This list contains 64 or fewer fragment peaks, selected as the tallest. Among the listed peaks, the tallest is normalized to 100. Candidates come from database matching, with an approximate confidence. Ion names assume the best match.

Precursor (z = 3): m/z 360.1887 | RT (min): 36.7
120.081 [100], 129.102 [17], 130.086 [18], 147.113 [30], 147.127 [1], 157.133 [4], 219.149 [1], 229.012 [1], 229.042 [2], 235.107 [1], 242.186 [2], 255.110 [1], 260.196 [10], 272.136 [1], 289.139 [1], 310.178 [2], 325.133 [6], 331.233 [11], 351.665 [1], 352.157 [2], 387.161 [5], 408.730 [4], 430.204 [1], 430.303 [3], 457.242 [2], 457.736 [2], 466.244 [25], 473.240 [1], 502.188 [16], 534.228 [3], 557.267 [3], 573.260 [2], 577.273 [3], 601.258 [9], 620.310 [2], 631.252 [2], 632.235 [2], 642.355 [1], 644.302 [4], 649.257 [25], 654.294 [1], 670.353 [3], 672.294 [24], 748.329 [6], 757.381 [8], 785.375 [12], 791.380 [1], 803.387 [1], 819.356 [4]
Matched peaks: {"immonium F": 120.081, "y1-H2O": 129.102, "y1-NH3": 130.086, "y1": 147.113, "a2": 235.107, "y2-H2O": 242.186, "y2": 260.196, "internal DR": 272.136, "b5(2+)": 325.133, "y3": 331.233, "internal DRD": 387.161, "y7(2+)": 408.730, "y4": 430.303, "y8-H2O(2+)": 457.242, "y8-NH3(2+)": 457.736, "y8(2+)": 466.244, "internal DRDD": 502.188, "b4": 534.228, "b5-H2O": 631.252, "b5-NH3": 632.235, "b5": 649.257, "b6": 748.329, "b7": 819.356}
Best match: FDRDDVALK
Confidence in the match: firm, 99%
Next best: none
PTMs: none; Elemental formula: C47H75N13O16; Calculated monoisotopic mass: 1077.5455 Da; Share of listed intensity explained: 76%; Organism: Homo sapiens; Order not shown by the fragments: R3-D4

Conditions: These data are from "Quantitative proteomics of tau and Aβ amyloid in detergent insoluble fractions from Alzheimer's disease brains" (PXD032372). The biological material was derived from Homo sapiens. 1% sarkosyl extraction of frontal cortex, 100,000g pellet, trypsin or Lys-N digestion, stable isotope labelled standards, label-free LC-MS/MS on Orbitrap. Sample details: material: frontal cortex; clinical group: Alzheimer's disease. The digest was prepared with trypsin. Instrument: Orbitrap Eclipse, HCD.